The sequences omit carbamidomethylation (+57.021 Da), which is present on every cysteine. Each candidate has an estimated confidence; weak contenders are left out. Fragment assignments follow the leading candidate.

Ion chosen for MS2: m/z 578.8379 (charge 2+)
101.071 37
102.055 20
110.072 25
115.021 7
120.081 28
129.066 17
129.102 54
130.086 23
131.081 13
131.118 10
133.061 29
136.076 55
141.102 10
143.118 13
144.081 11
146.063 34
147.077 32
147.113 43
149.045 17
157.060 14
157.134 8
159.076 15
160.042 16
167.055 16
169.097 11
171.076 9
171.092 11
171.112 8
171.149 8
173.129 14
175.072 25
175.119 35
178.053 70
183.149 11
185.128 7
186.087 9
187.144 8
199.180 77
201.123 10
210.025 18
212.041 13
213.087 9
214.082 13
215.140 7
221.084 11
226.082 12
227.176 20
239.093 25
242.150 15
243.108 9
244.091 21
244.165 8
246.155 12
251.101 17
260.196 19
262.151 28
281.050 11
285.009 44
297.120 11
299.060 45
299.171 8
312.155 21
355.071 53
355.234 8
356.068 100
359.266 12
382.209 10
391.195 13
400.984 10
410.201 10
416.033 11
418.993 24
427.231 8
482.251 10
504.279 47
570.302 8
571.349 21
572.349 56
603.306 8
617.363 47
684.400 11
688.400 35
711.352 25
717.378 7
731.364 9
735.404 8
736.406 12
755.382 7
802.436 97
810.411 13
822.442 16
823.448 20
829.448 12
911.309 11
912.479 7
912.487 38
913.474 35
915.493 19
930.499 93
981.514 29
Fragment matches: 101.07 = imm. Q, 102.06 = imm. E, 175.12 = y1, 199.18 = a2, 227.18 = b2, 262.15 = y2, 299.17 = internal-NAI, 355.23 = b3, 391.20 = y3, 427.23 = internal-IQNA, 504.28 = y4, 617.36 = y5, 688.40 = y6, 802.44 = y7, 912.49 = y8-H2O, 913.47 = y8-NH3, 930.50 = y8
Peptide matches: {"LIQNAIIESR": "confident"}
Modified residues: none; Calculated monoisotopic mass: 1155.6612 Da; Error: +0.1 ppm; Share of listed intensity explained: 29%; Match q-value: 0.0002; Protein match: Izumo sperm-egg fusion protein 4 (Izumo4, D3Z690); Position in protein: 125-134; Taxon: Mus musculus; Precursor neutral mass: 1155.661 Da; Residues whose order the peaks leave open: none

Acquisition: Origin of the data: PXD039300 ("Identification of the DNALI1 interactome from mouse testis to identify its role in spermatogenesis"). Taxonomy: Mus musculus. Sample details: material: testis; genotype: Dnali1 knockout; treatment: anti-DNALI1 immunoprecipitation; extract: anti-DNALI1 immunoprecipitate; method: Orbitrap Fusion HCD DDA. Proteins were cut into peptides with trypsin. Charge deconvolution was applied to those fragments whose charge was readable.